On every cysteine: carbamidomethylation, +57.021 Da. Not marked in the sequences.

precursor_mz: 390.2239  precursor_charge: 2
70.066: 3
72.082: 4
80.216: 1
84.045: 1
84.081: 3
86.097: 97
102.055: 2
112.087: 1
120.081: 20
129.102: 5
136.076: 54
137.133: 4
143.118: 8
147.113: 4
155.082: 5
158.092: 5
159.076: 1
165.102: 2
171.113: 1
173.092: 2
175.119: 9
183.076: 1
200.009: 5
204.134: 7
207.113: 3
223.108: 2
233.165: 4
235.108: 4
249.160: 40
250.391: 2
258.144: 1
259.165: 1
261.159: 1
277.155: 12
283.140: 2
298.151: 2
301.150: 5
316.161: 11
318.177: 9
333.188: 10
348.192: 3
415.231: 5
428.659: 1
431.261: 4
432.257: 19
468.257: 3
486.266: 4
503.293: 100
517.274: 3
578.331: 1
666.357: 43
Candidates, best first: {"IYAVGTR": "80%", "none of these": "20%"}
What each peak is:
ion	m/z
V immonium	72.082
L/I immonium	86.097
R-NH3 immonium	112.087
Y immonium	136.076
AV-CO internal	143.118
y1-NH3	158.092
GT internal	159.076
AV internal	171.113
y1	175.119
YA-CO internal	207.113
YA internal	235.108
a2	249.160
VGT internal	258.144
b2	277.155
y3-NH3	316.161
y3	333.188
b3	348.192
y4-NH3	415.231
y4	432.257
y5	503.293
y6	666.357

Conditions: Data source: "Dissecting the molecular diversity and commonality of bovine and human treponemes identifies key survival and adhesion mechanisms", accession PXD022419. Sample conditions: organism: Treponema phagedenis; material: cell pellet. Protein cleavage by trypsin. The peptides were measured on Q Exactive.